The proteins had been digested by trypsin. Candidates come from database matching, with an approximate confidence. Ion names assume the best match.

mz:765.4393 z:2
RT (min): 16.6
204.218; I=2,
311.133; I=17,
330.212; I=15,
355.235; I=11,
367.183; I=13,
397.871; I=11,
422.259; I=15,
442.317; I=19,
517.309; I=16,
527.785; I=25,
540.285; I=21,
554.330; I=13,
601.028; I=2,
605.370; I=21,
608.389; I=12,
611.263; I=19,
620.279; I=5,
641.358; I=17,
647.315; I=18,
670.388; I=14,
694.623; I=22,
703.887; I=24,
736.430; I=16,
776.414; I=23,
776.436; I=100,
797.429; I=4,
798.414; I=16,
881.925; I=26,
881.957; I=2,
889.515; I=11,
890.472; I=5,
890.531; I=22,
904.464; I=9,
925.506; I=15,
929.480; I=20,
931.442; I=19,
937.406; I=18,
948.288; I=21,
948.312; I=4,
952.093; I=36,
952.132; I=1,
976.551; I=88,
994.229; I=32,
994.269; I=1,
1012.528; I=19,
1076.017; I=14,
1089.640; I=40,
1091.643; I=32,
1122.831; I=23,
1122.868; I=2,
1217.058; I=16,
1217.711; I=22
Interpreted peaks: 605.370 y5, 776.436 y7 +GN, 889.515 y8 +L, 976.551 y9 +S, 1089.640 y10 +L, 1217.711 y11 +Q, 554.330 b5, 641.358 b6 +S, 925.506 b9 +LGN, 517.309 y4-NH3, 736.430 b7-H2O, 355.235 int(LQL)
Proposed peptide: AQLQLSLGNALFVR [strong]
Modified residues: none | Chemical formula: C69H116N20O19 | Mass error: -5.6 ppm | Bonds covered: 6 of 13 | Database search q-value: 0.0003